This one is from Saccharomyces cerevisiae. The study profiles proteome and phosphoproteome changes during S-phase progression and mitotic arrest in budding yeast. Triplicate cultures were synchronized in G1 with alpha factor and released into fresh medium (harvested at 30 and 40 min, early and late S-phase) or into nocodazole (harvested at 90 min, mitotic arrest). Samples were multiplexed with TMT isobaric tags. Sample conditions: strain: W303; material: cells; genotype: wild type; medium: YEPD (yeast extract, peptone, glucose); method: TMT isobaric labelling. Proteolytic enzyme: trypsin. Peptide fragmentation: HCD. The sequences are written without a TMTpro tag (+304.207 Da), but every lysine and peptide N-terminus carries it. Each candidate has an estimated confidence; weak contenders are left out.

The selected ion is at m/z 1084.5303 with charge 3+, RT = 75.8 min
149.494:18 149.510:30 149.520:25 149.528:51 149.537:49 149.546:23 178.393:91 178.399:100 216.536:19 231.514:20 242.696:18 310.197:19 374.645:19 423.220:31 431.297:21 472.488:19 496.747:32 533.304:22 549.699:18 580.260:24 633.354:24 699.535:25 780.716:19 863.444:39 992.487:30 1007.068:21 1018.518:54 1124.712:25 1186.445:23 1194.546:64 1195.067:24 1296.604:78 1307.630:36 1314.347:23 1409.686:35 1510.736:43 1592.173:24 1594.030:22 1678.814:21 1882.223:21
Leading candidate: DVNTEESDLFSTVTLYDNEEIGSLTR
Probability: 0.90
Also possible: none found
Modifications: only the fixed ones | Chemical formula: C133[13C]7H220N32[15N]2O54 | Calculated mass: 3250.5690 Da | Mass error: +0.0 ppm | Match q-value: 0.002 | Protein: Vacuolar aminopeptidase 1 (APE1, P14904) | Taxon: Saccharomyces cerevisiae | Precursor neutral mass: 3250.569 Da
Fragment annotation: 533.304 y_5, 1018.518 y_9, 1296.604 y_11, 1409.686 y_12, 1510.736 y_13, 1195.067 y_21^2+, 633.354 b_3, 863.444 b_5, 992.487 b_6, 1194.546 b_8, 1307.630 b_9